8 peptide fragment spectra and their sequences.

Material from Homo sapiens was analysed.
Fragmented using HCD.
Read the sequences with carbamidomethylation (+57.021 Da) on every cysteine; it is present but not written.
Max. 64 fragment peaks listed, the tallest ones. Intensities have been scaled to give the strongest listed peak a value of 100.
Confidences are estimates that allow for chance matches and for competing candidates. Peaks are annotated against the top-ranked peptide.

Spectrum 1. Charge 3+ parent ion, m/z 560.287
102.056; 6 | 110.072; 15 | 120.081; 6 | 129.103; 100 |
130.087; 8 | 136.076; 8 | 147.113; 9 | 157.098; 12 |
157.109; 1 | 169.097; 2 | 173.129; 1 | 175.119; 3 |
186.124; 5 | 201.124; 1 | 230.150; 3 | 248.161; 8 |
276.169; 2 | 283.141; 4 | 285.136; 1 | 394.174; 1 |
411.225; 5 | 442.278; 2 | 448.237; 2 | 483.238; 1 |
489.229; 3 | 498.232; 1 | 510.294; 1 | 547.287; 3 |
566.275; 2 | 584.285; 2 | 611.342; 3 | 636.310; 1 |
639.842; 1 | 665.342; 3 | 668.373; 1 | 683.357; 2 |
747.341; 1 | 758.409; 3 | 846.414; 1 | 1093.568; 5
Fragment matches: 147.113 = y1 | 248.161 = y2 | 411.225 = y3 | 510.294 = y4 | 611.342 = y5 | 758.409 = y6 | 448.237 = y7++ | 1093.568 = y9 | 547.287 = y9++ | 639.842 = y11++ | 157.098 = b2 | 130.087 = y1-NH3 | 230.150 = y2-H2O | 285.136 = b6-NH3++ | 129.103 = a2 | 173.129 = TV-CO internal | 186.124 = GK internal | 201.124 = TV internal | 483.238 = PTHF internal | 584.285 = PTHFT internal | 683.357 = PTHFTV internal | 102.056 = immonium E | 110.072 = immonium H | 120.081 = immonium F | 136.076 = immonium Y
Proposed peptide: GVEN(+0.98)GKPTHFTVYTK
Assignment confidence: high

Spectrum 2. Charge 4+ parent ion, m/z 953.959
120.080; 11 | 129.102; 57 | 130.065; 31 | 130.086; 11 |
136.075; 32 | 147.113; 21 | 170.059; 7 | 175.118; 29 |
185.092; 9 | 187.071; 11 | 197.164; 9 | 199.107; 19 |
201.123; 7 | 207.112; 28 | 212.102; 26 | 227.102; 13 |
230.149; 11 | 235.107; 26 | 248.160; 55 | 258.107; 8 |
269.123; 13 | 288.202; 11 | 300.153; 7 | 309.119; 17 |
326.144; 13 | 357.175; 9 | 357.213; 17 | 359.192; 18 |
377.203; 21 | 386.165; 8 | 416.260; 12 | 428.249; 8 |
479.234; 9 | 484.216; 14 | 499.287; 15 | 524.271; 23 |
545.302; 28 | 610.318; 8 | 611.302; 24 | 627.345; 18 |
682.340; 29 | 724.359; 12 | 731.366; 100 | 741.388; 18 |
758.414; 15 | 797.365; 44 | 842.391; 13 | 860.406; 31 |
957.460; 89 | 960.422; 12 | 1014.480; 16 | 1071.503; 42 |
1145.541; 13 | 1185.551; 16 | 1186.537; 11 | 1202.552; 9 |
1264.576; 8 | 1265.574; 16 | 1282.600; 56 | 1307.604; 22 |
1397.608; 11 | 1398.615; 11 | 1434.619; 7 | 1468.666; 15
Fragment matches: 175.118 = y1 | 288.202 = y2 | 416.260 = y3 | 545.302 = y4 | 731.366 = y6 | 860.406 = y7 | 957.460 = y8 | 479.234 = y8++ | 1014.480 = y9 | 1071.503 = y10 | 1185.551 = y11 | 1282.600 = y12 | 1468.666 = y14 | 842.391 = y7-H2O | 1265.574 = y12-NH3 | 212.102 = GGP internal | 258.107 = DAA internal | 269.123 = PNG internal | 300.153 = IDA internal | 326.144 = PNGG internal | 357.213 = KID internal | 386.165 = DAAQ internal | 428.249 = KIDA internal
Proposed peptide: EAM(+15.99)TNSKQSIAKKIDAAQNWLADPNGGPEGEEQIR
Assignment confidence: fairly high

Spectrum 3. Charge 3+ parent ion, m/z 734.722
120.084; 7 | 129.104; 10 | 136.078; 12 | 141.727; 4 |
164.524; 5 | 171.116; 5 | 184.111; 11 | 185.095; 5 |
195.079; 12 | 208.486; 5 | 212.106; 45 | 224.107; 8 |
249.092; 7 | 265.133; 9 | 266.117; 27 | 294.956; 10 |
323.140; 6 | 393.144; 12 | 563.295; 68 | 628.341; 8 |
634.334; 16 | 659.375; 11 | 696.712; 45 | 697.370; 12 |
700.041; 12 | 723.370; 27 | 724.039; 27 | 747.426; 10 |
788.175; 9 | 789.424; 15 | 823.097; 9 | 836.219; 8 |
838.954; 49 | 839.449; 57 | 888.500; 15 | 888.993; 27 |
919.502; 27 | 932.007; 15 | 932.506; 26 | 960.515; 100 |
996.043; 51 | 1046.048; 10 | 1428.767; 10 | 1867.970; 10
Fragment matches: 659.375 = y10++ | 789.424 = y12++ | 838.954 = y13++ | 888.500 = y14++ | 932.007 = y15++ | 960.515 = y16++ | 996.043 = y17++ | 696.712 = y18+++ | 212.106 = b2 | 1428.767 = y11-H2O | 195.079 = b2-NH3 | 265.133 = b3-H2O | 266.117 = b3-NH3 | 323.140 = b4-NH3 | 184.111 = a2 | 839.449 = y13++ isotope | 932.506 = y15++ isotope
Proposed peptide: NPAGSVVMERIRM(+15.99)DIRKVD
Assignment confidence: fairly high
Could also be: NPAGSVVM(+15.99)ERIRMDIRKVD, very low
The peaks do not settle the modification site.

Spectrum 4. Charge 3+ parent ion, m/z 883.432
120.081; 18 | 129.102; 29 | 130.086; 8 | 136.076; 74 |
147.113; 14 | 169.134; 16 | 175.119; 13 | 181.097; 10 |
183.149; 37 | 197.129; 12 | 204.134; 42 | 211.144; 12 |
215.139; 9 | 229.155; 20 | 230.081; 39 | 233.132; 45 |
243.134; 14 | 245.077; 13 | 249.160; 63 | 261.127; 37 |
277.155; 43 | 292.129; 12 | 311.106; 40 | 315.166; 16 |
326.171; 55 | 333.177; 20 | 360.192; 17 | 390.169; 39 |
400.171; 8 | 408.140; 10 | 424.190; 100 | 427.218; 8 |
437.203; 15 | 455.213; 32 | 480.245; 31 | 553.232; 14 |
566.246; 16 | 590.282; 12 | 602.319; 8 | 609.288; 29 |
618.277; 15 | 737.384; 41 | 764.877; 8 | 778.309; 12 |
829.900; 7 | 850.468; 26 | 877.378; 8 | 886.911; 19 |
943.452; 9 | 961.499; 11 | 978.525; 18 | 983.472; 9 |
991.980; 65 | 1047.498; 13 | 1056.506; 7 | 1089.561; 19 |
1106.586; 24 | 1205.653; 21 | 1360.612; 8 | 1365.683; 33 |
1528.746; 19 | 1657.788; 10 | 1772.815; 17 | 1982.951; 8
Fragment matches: 147.113 = y1 | 204.134 = y2 | 333.177 = y3 | 480.245 = y4 | 609.288 = y5 | 737.384 = y6 | 850.468 = y7 | 978.525 = y8 | 1106.586 = y9 | 1205.653 = y10 | 1365.683 = y11 | 1528.746 = y12 | 764.877 = y12++ | 1657.788 = y13 | 1772.815 = y14 | 886.911 = y14++ | 943.452 = y15++ | 1982.951 = y16 | 991.980 = y16++ | 1056.506 = y17++ | 277.155 = b2 | 424.190 = b3 | 129.102 = y1-H2O | 130.086 = y1-NH3 | 315.166 = y3-H2O | 360.192 = y6-H2O++ | 961.499 = y8-NH3 | 1089.561 = y9-NH3 | 983.472 = y16-NH3++ | 1047.498 = y17-H2O++ | 602.319 = b5-CH4SO | 249.160 = a2 | 183.149 = PI-CO internal | 211.144 = PI internal | 215.139 = IE-CO internal | 233.132 = M(+15.99)I-CO internal | 243.134 = IE internal | 245.077 = DE internal | 261.127 = M(+15.99)I internal | 311.106 = YM(+15.99) internal | 326.171 = PID internal | 390.169 = M(+15.99)IE internal | 408.140 = DEY internal | 455.213 = EPID internal | 553.232 = YM(+15.99)IE internal | 618.277 = PIDEY internal | 778.309 = PIDEYC internal | 120.081 = immonium F | 136.076 = immonium Y
Proposed peptide: IYM(+15.99)IEPIDEYCVQQLKEFEGK
Assignment confidence: high

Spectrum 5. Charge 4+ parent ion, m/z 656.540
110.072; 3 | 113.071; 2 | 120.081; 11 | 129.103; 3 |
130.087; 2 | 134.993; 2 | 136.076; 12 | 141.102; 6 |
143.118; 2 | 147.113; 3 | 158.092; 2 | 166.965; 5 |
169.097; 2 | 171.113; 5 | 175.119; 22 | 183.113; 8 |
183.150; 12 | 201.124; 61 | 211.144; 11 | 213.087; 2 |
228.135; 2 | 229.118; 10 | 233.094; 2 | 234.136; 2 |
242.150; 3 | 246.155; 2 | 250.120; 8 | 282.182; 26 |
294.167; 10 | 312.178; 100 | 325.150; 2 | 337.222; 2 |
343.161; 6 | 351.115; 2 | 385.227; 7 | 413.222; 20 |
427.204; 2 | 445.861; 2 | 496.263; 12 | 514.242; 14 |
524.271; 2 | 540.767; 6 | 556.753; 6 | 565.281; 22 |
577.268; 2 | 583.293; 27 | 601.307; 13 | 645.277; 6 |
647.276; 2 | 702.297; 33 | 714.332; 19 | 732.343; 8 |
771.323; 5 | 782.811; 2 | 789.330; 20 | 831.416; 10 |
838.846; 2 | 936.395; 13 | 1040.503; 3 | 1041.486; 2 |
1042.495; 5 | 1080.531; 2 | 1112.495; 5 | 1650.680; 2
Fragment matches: 175.119 = y1 | 312.178 = y2 | 427.204 = y3 | 514.242 = y4 | 645.277 = y5 | 702.297 = y6 | 789.330 = y7 | 936.395 = y8 | 771.323 = b20+++ | 158.092 = y1-NH3 | 294.167 = y2-H2O | 343.161 = DLN internal | 110.072 = immonium H | 120.081 = immonium F | 136.076 = immonium Y
Proposed peptide: (+42.01)-GFGSDRFGRDLNYCFSGMSDHR
Assignment confidence: fairly high

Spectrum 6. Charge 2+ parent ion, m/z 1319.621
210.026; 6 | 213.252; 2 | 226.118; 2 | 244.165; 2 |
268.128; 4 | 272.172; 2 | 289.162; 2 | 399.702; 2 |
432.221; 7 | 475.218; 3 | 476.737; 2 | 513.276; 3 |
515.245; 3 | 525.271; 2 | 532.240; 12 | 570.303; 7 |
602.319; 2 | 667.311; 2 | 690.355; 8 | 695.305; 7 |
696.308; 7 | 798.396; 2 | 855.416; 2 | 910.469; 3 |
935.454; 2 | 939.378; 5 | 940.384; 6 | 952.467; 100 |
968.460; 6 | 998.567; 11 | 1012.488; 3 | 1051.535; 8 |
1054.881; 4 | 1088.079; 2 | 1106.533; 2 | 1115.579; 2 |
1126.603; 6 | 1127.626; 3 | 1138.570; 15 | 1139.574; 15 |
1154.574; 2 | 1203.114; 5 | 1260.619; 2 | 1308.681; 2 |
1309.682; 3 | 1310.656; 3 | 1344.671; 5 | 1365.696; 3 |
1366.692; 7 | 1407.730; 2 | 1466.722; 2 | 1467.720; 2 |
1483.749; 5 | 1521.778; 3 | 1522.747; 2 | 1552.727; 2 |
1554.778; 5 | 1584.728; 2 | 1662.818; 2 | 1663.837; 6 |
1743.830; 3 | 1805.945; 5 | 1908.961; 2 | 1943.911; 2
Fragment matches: 272.172 = y2 | 513.276 = y5 | 570.303 = y6 | 798.396 = y8 | 855.416 = y9 | 952.467 = y10 | 1051.535 = y11 | 1138.570 = y12 | 1308.681 = y14 | 1365.696 = y15 | 475.218 = b4-H2O | 532.240 = b5-H2O | 695.305 = b6-H2O | 939.378 = b8-H2O | 1139.574 = y12 isotope | 1309.682 = y14 isotope
Proposed peptide: Q(+0.98)LSYGYDEKSTGGISVPGPMGPSGPR
Assignment confidence: fairly high

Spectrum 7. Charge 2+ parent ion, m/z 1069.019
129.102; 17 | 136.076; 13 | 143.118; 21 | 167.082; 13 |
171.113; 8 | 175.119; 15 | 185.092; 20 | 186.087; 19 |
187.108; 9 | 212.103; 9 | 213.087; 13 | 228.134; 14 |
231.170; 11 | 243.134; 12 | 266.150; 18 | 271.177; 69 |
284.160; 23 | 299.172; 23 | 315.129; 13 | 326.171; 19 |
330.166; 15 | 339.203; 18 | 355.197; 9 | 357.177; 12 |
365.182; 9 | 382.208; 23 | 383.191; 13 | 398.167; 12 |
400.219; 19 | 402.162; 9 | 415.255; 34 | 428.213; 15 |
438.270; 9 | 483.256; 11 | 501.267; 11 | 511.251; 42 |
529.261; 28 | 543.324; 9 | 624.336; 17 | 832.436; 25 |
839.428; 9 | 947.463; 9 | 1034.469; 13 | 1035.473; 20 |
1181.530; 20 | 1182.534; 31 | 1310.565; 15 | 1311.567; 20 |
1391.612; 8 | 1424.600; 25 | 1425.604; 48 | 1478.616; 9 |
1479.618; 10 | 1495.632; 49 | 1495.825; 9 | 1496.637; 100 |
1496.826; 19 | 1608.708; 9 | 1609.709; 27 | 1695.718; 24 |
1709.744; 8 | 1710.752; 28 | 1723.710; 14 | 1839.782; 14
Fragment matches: 231.170 = y2 | 415.255 = y4 | 832.436 = y7 | 947.463 = y8 | 186.087 = b3 | 299.172 = b4 | 428.213 = b5 | 529.261 = b6 | 511.251 = b6-H2O | 624.336 = b7-H2O | 271.177 = a4 | 400.219 = a5 | 501.267 = a6
Proposed peptide: AGGIETIANEFSDRCTPSVI
Assignment confidence: fairly high

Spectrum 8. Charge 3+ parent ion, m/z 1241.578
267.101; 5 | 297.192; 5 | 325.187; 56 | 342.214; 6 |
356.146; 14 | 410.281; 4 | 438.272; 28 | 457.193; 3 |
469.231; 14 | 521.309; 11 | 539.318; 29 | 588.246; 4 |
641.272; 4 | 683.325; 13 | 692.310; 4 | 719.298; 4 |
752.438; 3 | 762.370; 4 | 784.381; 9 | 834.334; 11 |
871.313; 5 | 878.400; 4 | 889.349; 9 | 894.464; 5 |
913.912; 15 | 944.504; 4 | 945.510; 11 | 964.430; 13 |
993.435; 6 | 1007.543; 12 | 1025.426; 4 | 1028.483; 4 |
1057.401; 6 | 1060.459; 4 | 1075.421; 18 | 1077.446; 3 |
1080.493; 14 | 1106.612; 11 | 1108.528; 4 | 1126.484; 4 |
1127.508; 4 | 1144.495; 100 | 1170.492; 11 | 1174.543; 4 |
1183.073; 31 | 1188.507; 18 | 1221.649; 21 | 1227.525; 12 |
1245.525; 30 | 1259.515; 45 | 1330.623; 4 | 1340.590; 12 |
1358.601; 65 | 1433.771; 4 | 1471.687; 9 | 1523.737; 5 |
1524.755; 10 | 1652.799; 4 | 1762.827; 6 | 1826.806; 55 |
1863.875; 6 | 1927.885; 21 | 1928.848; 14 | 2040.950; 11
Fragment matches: 267.101 = y2 | 719.298 = y6 | 834.334 = y7 | 1144.495 = y10 | 1259.515 = y11 | 1471.687 = y13 | 1826.806 = y16 | 913.912 = y16++ | 1927.885 = y17 | 964.430 = y17++ | 2040.950 = y18 | 1183.073 = y21++ | 588.246 = b5 | 889.349 = b8 | 1075.421 = b9 | 1188.507 = b10 | 1245.525 = b11 | 1358.601 = b12 | 1080.493 = y10-CH4SO | 1126.484 = y10-H2O | 1762.827 = y16-CH4SO | 1863.875 = y17-CH4SO | 1174.543 = y21-NH3++ | 1523.737 = y27-H2O++ | 641.272 = b6-H2O | 871.313 = b8-H2O | 1057.401 = b9-H2O | 1170.492 = b10-H2O | 1227.525 = b11-H2O | 1340.590 = b12-H2O | 1330.623 = a12 | 325.187 = PQV internal | 356.146 = PEE internal | 438.272 = IPQV internal | 457.193 = TPEE internal | 469.231 = PEEI internal | 539.318 = PQVIT internal | 683.325 = PEEIVD internal
Proposed peptide: EAMQQADDWLGIPQVITPEEIVDPNVDEHSVM(+15.99)T
Assignment confidence: fairly high